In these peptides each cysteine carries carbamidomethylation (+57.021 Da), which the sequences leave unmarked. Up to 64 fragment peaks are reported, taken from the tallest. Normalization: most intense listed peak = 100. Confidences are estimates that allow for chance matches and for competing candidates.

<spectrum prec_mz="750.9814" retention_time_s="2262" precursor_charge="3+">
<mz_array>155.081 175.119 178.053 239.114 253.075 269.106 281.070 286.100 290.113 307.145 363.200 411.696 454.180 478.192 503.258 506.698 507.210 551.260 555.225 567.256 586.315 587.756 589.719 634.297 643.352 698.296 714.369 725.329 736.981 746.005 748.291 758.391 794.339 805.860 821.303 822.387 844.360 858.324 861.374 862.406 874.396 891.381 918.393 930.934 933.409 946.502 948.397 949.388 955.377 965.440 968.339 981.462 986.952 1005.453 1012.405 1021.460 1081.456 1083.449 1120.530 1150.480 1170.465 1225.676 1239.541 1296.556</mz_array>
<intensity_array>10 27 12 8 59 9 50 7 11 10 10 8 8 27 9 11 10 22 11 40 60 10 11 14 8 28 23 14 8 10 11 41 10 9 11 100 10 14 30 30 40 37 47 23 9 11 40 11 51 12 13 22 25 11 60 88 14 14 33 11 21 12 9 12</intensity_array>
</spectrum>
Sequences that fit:
1. KEDSCQLGYSAGPCMGM[+15.9949]TSR (confidence 75%)
2. KEDSCQLGYSAGPCM[+15.9949]GMTSR (confidence 20%)
Protein match: Protein AMBP (AMBP, P02760); Protein positions: 227-246; Protein's organism: Homo sapiens
Interpreted peaks (first sequence): 175.119 y1+, 363.200 y3+, 478.192 y8++, 503.258 y5-CH4SO+, 506.698 y9++, 567.256 y5+, 634.297 y6-CH4SO+, 698.296 y6+, 748.291 b6+, 844.360 b7-NH3+, 858.324 y7+, 861.374 b7+, 891.381 y8-CH4SO+, 918.393 b8+, 948.397 y9-CH4SO+, 955.377 y8+, 1012.405 y9+, 1081.456 b9+, 1083.449 y10+, 1150.480 b10-H2O+, 1170.465 y11+, 1239.541 b11+, 1296.556 b12+
Probably mixed in: KYTHLSCDKVFCQPWQR (3+), giving 643.352 b5+, 714.369 y5+, 874.396 y6+, 1021.460 y7+, 1120.530 y8+

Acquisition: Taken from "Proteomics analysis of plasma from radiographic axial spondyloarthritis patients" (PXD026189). The specimen is from Homo sapiens. Experimental condition: material: depleted plasma; treatment: adalimumab; clinical group: axial spondyloarthritis, non-responder. Proteins were subjected to digestion with trypsin. Which instrument? Q Exactive HF.